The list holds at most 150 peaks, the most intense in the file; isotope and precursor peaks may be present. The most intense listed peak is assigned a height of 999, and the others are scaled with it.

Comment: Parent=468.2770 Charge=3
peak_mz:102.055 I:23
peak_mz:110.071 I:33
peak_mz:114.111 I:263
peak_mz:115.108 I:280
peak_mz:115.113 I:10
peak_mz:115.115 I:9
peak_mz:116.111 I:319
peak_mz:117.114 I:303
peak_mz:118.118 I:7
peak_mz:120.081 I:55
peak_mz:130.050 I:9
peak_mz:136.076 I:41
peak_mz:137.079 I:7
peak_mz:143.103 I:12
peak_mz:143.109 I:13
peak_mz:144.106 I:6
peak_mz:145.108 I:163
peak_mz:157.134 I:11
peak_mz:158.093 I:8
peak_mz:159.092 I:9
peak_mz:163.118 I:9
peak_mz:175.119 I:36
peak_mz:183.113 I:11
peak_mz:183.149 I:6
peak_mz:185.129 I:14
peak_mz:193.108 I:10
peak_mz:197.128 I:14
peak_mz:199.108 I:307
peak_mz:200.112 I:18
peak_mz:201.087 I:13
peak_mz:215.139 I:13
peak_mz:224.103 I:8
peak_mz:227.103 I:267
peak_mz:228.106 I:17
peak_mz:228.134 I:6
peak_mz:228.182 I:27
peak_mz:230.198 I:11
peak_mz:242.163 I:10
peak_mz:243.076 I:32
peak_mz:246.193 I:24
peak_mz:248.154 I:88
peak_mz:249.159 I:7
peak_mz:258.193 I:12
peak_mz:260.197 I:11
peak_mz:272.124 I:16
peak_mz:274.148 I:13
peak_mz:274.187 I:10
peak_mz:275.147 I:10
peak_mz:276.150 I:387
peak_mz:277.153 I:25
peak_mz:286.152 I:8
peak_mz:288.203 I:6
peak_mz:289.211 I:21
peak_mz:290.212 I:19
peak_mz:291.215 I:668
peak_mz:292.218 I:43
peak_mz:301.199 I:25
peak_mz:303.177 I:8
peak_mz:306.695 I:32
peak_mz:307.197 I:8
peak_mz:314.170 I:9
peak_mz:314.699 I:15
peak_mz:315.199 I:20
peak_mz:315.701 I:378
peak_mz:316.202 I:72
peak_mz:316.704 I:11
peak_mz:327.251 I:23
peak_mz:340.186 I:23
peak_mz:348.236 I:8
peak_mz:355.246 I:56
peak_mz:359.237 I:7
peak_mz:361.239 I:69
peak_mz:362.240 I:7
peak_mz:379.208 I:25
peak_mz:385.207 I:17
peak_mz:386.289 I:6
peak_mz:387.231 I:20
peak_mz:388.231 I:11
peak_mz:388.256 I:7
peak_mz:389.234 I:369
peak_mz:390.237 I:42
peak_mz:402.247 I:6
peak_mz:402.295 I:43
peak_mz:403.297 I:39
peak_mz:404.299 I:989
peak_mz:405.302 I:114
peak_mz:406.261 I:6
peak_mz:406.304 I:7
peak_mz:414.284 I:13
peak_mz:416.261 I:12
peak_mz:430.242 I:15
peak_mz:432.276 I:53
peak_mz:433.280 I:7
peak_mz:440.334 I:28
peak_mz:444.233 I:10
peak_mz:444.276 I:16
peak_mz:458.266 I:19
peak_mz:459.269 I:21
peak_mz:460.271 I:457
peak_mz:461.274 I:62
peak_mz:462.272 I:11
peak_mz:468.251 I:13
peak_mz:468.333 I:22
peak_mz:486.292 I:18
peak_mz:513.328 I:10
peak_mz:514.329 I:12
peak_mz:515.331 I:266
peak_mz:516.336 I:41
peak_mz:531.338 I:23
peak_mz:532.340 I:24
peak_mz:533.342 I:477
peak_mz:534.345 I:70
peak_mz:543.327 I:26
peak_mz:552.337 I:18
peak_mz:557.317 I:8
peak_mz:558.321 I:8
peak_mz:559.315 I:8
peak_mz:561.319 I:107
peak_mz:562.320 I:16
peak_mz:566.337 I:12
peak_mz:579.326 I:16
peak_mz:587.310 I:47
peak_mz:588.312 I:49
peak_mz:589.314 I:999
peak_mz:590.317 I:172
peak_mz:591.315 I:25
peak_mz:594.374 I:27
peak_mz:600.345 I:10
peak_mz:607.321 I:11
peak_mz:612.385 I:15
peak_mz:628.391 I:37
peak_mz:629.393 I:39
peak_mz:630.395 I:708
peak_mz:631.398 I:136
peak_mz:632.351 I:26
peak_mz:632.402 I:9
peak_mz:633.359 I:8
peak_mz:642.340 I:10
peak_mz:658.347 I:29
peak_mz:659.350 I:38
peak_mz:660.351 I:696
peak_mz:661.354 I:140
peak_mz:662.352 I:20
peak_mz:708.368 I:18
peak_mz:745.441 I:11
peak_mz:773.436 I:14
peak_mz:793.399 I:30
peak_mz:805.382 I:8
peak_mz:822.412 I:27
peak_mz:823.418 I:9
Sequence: [iTRAQ4plex]-MIAEAIPELK[iTRAQ4plex]
Conf.: 99%
Runners-up: -
Formula: C58[13C]6H111N13[15N]2O17S
Calculated mass: 1401.8145 Da
Precursor mass error: -3.8 ppm
Backbone bonds with an ion: 9 of 9
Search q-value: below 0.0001
Taxon: Mus musculus
Observed mass: 1401.809 Da
Order taken from the database: none
Marked peaks:
y1 291.215
y2 404.299
y3 533.342
y4 630.395
y4 2+ 315.701
b1 276.150
b2 389.234
b3 460.271
b4 589.314
b5 660.351
b6 773.436
y1-NH3 274.187
y2-H2O 386.289
y3-H2O 515.331
y4-H2O 612.385
y4-H2O 2+ 306.695
b5-H2O 642.340
a1 248.154
a2 361.239
a3 432.276
a4 561.319
a6 745.441
int(IA-CO) 157.134
int(IA) 185.129
int(PE-CO) 199.108
int(AE) 201.087
int(PE) 227.103
int(AEA) 272.124
int(IAE) 314.170
int(IPE) 340.186
int(IAEA) 385.207
Imm-E 102.055
cleaved tag 145.108
reporter 114.111
reporter 115.108
reporter 115.113
reporter 115.115
reporter 116.111
reporter 117.114
reporter M+1 118.118
int(PE-CO) M+1 200.112
int(PE) M+1 228.106
a1 M+1 249.159
b1 M+1 277.153
y1 M+1 292.218
y4-H2O 2+ M+1 307.197
y4 2+ M+1 316.202
y4 2+ M+2 316.704
a2 M+1 362.240
b2 M+1 390.237
y2 M+1 405.302
y2 M+2 406.304
a3 M+1 433.280
b3 M+1 461.274
y3-H2O M+1 516.336
y3 M+1 534.345
a4 M+1 562.320
b4 M+1 590.317
b4 M+2 591.315
y4 M+1 631.398
y4 M+2 632.402
b5 M+1 661.354
b5 M+2 662.352

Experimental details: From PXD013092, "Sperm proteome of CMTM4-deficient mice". Sample origin: Mus musculus. Experimental condition: material: sperm; itraq mix: Cmtm4 knockout and wild type. The sample was digested using trypsin. Which instrument? Q Exactive.